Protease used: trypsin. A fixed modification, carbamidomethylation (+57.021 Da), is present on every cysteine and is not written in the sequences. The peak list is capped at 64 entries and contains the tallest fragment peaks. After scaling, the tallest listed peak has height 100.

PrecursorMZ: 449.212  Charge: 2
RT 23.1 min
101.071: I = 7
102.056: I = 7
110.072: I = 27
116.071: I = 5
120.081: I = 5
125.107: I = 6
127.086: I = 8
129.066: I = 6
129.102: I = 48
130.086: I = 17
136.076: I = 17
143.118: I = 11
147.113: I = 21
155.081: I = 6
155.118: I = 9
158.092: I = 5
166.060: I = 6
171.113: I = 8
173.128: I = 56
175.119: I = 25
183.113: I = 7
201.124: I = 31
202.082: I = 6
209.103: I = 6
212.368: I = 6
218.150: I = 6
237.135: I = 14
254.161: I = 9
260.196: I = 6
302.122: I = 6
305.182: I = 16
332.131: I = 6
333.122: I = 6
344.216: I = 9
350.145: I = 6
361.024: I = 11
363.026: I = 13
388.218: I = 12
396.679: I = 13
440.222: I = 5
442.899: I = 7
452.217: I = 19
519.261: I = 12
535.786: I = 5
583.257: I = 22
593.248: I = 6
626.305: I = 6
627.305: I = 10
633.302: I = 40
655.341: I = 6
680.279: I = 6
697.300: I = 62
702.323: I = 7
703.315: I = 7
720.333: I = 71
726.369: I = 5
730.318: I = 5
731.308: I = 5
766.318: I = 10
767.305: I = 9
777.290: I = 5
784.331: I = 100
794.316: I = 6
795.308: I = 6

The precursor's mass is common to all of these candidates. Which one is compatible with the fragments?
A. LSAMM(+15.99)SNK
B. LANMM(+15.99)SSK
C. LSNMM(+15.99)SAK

The peptide is LSNMM(+15.99)SAK (C).

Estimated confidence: 98%
Ion assignments: y7 = 784.331, y7-CH4SO = 720.333, y6 = 697.300, a2 = 173.128, y1-H2O = 129.102, y6-CH4SO = 633.302, b2 = 201.124, y5 = 583.257, y1 = 147.113, y4 = 452.217, y1-NH3 = 130.086, y3 = 305.182, y5-CH4SO = 519.261, y4-CH4SO = 388.218, y7-H2O = 766.318, y7-NH3 = 767.305, b2-H2O = 183.113, b5 = 593.248, int(SNM) = 333.122, b6 = 680.279, int(SN) = 202.082, y2 = 218.150